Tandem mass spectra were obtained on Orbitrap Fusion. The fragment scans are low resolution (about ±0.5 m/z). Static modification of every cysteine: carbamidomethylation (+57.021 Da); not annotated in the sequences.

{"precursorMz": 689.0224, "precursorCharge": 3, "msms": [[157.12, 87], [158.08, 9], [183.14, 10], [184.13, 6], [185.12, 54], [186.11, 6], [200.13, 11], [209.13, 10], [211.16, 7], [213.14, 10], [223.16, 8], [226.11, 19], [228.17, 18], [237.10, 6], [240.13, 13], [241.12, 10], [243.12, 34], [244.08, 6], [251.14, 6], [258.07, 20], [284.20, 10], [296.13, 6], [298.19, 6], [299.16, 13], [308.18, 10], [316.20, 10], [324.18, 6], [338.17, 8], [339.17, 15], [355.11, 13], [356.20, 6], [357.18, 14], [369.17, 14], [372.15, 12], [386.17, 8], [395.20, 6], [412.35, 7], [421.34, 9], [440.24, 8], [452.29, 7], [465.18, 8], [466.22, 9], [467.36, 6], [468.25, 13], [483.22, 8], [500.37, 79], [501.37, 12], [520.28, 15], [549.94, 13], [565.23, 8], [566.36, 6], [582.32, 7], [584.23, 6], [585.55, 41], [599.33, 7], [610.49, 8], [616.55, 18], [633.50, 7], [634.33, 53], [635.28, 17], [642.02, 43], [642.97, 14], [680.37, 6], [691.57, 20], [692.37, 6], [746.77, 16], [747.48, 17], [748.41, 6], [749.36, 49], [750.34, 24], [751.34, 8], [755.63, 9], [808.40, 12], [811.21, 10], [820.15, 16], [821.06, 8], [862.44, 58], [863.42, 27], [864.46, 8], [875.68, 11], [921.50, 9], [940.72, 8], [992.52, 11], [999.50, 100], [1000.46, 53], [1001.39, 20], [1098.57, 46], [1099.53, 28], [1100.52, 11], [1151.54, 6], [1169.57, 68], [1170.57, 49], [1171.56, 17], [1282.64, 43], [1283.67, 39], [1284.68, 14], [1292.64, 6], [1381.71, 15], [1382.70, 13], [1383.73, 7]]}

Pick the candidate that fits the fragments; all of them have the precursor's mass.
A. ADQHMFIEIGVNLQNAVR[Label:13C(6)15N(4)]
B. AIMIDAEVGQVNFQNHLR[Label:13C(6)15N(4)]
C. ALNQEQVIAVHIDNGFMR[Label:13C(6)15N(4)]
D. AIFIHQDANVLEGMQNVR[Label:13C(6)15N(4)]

Pick C, ALNQEQVIAVHIDNGFMR[Label:13C(6)15N(4)].

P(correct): 99%
Ion assignments: 316.20 = y2 +MR[Label:13C(6)15N(4)]; 520.28 = y4 +GF; 634.33 = y5 +N; 749.36 = y6 +D; 862.44 = y7 +I; 999.50 = y8 +H; 500.37 = y8^2; 1098.57 = y9 +V; 549.94 = y9^2; 1169.57 = y10 +A; 585.55 = y10^2; 1282.64 = y11 +I; 642.02 = y11^2; 1381.71 = y12 +V; 691.57 = y12^2; 755.63 = y13^2 +Q; 820.15 = y14^2 +E; 299.16 = b3 +ALN; 875.68 = b16^2; 298.19 = y2-H2O; 1151.54 = y10-H2O; 157.12 = a2; 185.12 = y1 or b2; 635.28 = y5+i; 750.34 = y6+i; 863.42 = y7+i; 1000.46 = y8+i; 1099.53 = y9+i; 1170.57 = y10+i; 1283.67 = y11+i; 1382.70 = y12+i